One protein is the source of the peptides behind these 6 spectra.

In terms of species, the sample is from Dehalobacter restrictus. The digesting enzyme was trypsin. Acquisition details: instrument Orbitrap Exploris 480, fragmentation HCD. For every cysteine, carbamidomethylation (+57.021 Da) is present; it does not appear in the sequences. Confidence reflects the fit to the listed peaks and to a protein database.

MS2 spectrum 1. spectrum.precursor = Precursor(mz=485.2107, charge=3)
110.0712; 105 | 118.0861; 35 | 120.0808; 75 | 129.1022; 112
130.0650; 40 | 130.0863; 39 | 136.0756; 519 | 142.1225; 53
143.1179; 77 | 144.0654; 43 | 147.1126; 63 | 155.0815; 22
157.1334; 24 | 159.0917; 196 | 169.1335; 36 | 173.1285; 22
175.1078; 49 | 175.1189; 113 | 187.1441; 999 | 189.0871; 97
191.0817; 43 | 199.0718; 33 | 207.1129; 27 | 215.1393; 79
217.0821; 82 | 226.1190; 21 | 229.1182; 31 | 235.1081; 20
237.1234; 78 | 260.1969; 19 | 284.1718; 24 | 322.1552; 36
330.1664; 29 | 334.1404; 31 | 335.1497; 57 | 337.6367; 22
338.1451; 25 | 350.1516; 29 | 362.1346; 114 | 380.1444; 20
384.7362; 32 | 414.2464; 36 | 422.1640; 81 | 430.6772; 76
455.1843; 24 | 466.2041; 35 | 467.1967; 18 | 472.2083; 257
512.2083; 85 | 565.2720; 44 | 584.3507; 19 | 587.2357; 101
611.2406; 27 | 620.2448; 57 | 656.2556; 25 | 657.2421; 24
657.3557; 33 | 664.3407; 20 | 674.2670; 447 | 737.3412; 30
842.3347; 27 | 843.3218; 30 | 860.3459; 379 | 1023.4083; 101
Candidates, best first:
1. TIDTYWSDHCR: 99%
Explained peaks:
  187.1441 a2
  136.0756 imm(Y)
  674.2670 y5
  860.3459 y6
  472.2083 y3
  159.0917 imm(W)
  362.1346 internal DTY-18
  175.1189 y1
  110.0712 imm(H)
  587.2357 y4
  1023.4083 y7
  189.0871 internal DT-28
  512.2083 y7^2+
  217.0821 internal DT
  422.1640 y6-17^2+
  215.1393 b2
  430.6772 y6^2+
  335.1497 y2
  620.2448 y9^2+
  322.1552 internal YW-28
  199.0718 internal DT-18
  229.1182 internal ID
  843.3218 y6-17
  330.1664 b3
  350.1516 internal YW
  842.3347 y6-18
  611.2406 y9-18^2+
  656.2556 y5-18
  455.1843 y3-17
  657.2421 y5-17
  337.6367 y5^2+
  380.1444 internal DTY

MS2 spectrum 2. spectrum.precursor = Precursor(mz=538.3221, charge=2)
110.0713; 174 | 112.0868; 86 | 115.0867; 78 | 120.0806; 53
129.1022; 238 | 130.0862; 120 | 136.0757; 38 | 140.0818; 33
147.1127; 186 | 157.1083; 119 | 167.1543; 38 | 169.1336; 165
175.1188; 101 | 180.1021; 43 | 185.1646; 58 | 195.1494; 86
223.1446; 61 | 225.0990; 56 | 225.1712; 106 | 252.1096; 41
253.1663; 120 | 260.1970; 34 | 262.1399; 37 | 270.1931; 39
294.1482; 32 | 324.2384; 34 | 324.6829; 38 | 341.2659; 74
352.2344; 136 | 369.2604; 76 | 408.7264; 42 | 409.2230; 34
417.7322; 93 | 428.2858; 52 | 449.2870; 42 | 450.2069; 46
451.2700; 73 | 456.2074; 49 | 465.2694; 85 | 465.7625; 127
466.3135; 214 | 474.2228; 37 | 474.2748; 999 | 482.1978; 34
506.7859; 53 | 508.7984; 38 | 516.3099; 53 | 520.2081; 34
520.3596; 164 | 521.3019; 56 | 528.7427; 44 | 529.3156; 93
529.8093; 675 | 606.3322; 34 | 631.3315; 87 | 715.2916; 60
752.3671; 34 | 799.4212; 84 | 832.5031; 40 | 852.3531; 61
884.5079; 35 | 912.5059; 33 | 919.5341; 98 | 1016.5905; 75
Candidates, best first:
1. RSTFRPAIK: 99%
Explained peaks:
  529.8093 parent-17^2+
  129.1022 y1-18
  147.1127 y1
  130.0862 y1-17
  919.5341 y8
  529.3156 parent-18^2+
  631.3315 b5-17
  112.0868 imm(R-17)
  465.2694 b8^2+
  799.4212 b7-17
  451.2700 y8-18^2+
  120.0806 imm(F)
  428.2858 y4
  408.7264 b7^2+
  832.5031 y7
  324.6829 b5^2+
  260.1970 y2
  912.5059 b8-17

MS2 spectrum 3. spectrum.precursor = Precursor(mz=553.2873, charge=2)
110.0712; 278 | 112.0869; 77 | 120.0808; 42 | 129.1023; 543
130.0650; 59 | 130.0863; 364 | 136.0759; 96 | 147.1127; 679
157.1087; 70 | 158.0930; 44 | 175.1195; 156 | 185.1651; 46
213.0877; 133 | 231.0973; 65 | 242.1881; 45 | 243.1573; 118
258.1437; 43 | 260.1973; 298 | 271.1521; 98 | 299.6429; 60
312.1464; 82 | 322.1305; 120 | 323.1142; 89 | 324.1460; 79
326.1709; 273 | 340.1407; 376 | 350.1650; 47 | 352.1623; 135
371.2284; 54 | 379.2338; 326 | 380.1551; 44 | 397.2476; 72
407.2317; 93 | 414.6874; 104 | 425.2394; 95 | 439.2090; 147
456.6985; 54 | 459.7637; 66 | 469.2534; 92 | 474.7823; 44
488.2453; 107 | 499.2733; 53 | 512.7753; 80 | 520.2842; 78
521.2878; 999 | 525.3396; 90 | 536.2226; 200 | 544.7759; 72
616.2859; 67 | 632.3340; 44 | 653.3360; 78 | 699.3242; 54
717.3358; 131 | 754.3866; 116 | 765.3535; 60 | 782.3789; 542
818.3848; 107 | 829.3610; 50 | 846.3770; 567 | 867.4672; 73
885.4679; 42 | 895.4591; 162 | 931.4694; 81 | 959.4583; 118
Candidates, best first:
1. RNPTM[Oxidation]TEIK: 99%
Explained peaks:
  521.2878 parent-64^2+
  147.1127 y1
  846.3770 b7
  129.1023 y1-18
  782.3789 b7-64
  130.0863 y1-17
  260.1973 y2
  895.4591 b8-64
  717.3358 b6
  243.1573 a2
  959.4583 b8
  818.3848 a7
  414.6874 b7-18^2+
  271.1521 b2
  469.2534 b4
  931.4694 a8
  653.3360 b6-64
  112.0869 imm(R-17)
  544.7759 parent-17^2+
  616.2859 b5
  299.6429 b5-18^2+
  699.3242 b6-18
  371.2284 y3-18
  829.3610 b7-17
  350.1650 b6-18^2+
  242.1881 y2-18
  885.4679 y8-64

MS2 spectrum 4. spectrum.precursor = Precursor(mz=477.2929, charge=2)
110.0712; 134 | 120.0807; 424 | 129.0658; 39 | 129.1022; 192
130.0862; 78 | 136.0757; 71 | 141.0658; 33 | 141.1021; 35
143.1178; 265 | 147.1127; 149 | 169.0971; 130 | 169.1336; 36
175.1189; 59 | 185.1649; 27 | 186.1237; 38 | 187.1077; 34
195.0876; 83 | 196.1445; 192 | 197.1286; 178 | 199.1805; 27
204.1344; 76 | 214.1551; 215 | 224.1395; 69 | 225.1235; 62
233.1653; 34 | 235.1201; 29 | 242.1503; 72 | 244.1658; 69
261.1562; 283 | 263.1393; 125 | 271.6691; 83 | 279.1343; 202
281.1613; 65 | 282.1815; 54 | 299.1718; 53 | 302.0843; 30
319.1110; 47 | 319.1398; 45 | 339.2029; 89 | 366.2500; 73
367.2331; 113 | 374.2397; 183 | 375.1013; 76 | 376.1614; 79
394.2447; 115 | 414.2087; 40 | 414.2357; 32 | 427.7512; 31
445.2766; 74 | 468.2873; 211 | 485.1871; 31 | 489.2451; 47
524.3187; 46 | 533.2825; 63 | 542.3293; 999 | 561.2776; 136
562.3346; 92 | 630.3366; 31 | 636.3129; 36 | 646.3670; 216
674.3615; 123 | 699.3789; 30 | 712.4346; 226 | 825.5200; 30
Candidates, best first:
1. QLGIPAIGGK: 99%
Explained peaks:
  542.3293 y6
  261.1562 y3
  712.4346 y8
  214.1551 a2
  468.2873 parent-18^2+
  129.1022 y1-18
  374.2397 y4
  147.1127 y1
  169.0971 internal PA
  394.2447 b4-18
  562.3346 b6-18
  339.2029 internal GIPA
  271.6691 y6^2+
  130.0862 y1-17
  204.1344 y2
  445.2766 y5
  242.1503 b2
  224.1395 b2-18
  281.1613 b3-18
  225.1235 b2-17
  282.1815 internal IPA
  299.1718 b3
  186.1237 y2-18
  141.1021 internal PA-28
  187.1077 y2-17
  825.5200 y9

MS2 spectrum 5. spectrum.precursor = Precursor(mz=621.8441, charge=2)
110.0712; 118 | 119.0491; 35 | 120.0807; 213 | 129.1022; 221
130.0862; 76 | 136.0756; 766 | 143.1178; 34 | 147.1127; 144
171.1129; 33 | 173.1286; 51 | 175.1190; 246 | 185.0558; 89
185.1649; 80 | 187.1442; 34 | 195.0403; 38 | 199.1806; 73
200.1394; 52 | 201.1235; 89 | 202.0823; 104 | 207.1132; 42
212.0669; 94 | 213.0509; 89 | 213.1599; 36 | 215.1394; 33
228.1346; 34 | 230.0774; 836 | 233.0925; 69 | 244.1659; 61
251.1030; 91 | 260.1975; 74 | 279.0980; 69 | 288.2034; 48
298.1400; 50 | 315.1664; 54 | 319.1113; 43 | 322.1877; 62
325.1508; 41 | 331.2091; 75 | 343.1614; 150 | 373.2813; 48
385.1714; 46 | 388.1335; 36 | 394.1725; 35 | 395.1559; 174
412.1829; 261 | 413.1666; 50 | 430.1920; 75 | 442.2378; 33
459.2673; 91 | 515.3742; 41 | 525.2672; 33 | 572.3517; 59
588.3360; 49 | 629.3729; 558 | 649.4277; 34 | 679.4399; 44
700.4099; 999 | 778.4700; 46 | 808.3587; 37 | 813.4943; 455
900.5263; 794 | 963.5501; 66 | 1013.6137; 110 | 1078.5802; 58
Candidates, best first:
1. DNLSIAGLQGVR: 99%
Explained peaks:
  700.4099 y7
  230.0774 b2
  900.5263 y9
  629.3729 y6
  813.4943 y8
  412.1829 b4-18
  175.1190 y1
  343.1614 b3
  1013.6137 y10
  202.0823 a2
  212.0669 b2-18
  459.2673 y4
  213.0509 b2-17
  201.1235 internal LS
  430.1920 b4
  331.2091 y3
  572.3517 y5
  315.1664 a3
  200.1394 internal NL-28
  173.1286 internal LS-28
  413.1666 b4-17
  325.1508 b3-18
  143.1178 internal GL-28
  228.1346 internal NL
  442.2378 y4-17
  171.1129 internal GL
  525.2672 b5-18
Probably co-isolated: YDGQEYLILK, 2+, precursor 621.32. Ions: y1 147.1127, y2 260.1975, b2 279.0980, y3 373.2813, y5 649.4277, y6 778.4700, y8 963.5501, y9 1078.5802

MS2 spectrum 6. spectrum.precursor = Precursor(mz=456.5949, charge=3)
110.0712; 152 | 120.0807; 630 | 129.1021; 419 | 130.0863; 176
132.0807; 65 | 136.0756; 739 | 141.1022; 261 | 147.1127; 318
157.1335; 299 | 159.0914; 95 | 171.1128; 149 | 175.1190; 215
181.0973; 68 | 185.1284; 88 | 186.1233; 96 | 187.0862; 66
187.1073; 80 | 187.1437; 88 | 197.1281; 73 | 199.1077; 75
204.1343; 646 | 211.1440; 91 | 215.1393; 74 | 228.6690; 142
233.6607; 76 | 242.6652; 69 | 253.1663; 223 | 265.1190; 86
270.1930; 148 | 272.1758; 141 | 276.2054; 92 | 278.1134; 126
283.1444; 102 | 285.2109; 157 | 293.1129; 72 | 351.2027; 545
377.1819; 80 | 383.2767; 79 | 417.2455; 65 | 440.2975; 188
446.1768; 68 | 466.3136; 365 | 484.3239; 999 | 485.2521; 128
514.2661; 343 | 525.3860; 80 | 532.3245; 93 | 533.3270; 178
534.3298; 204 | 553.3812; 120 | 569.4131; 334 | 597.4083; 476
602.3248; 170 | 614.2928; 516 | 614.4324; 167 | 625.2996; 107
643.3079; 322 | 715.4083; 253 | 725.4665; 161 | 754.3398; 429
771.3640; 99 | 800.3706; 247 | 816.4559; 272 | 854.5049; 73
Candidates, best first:
1. IRLTLQEYFGK: 99%
Explained peaks:
  484.3239 b4
  136.0756 imm(Y)
  204.1343 y2
  120.0807 imm(F)
  351.2027 y3
  597.4083 b5
  754.3398 y6-17
  129.1021 y1-18
  466.3136 b4-18
  514.2661 y4
  569.4131 a5
  643.3079 y5
  147.1127 y1
  253.1663 b2-17
  130.0863 y1-17
  602.3248 b10-18^2+
  725.4665 b6
  270.1930 b2
  625.2996 y5-18
  771.3640 y6
  186.1233 y2-18
  187.1437 internal LT-28
  265.1190 internal EY-28
  187.1073 y2-17
  377.1819 y6-18^2+
  383.2767 b3
  233.6607 b4-18^2+
  215.1393 internal LT
  854.5049 b7
  197.1281 internal LT-18
  293.1129 internal EY
  242.6652 b4^2+

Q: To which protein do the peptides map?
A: Phosphoribosylformylglycinamidine synthase (GQ588_13925, A0A857DLQ6).

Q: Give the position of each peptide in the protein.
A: DNLSIAGLQGVR (29-40), RNPTMTEIK (210-218), TIDTYWSDHCR (219-229), IRLTLQEYFGK (749-759), QLGIPAIGGK (782-791), RSTFRPAIK (987-995).

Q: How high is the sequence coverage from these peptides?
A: 62/1262 residues (5%).